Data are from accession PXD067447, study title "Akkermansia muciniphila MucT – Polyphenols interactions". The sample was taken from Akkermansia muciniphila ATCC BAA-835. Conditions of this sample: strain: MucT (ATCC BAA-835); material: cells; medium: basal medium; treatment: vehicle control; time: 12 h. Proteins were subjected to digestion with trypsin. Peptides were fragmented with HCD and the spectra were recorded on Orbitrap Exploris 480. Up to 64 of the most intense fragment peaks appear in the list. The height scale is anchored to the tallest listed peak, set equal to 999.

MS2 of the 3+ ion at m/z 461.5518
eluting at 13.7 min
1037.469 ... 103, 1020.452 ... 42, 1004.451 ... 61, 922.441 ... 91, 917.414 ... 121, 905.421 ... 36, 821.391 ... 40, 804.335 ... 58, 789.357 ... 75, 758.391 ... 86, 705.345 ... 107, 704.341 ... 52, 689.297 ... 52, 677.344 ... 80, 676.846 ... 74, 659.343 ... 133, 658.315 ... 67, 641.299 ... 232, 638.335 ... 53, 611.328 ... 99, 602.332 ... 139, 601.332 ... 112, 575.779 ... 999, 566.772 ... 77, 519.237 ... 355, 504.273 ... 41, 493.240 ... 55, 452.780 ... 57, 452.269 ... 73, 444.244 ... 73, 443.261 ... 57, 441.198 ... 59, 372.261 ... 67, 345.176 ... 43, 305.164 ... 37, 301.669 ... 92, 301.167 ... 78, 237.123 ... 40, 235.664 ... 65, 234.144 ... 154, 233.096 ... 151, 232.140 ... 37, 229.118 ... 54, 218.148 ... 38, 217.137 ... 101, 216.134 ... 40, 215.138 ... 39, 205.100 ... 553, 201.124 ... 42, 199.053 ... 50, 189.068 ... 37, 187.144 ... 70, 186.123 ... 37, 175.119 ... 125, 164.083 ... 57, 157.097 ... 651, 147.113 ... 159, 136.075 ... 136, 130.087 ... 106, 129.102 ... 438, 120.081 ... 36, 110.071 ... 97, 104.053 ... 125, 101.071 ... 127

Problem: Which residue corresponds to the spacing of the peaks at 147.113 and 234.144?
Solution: The spacing comes out at 87.031. That corresponds to serine (S), residue mass 87.032.

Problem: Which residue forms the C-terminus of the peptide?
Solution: Lysine, symbol K.

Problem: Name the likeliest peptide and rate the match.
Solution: TMLDTGRDMQSK (prob. 99%)

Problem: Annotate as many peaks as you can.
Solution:
m/z 147.113: y1
m/z 234.144: y2
m/z 493.240: y4
m/z 821.391: y7
m/z 922.441: y8
m/z 1037.469: y9
m/z 519.237: y9(2+)
m/z 575.779: y10(2+)
m/z 641.299: y11(2+)
m/z 233.096: b2
m/z 129.102: y1-18
m/z 130.087: y1-17
m/z 216.134: y2-18
m/z 345.176: y3-17
m/z 905.421: y8-17
m/z 566.772: y10-18(2+)
m/z 205.100: a2
m/z 201.124: int LD-28
m/z 229.118: int LD
m/z 101.071: imm(Q)
m/z 104.053: imm(M)

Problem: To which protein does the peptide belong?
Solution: L-serine dehydratase (Amuc_1268, B2URK8), residues 432 to 443.

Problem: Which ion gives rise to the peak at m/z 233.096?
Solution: Assignment for m/z 233.096: b2, i.e. the first 2 residues (TM), charge 1+.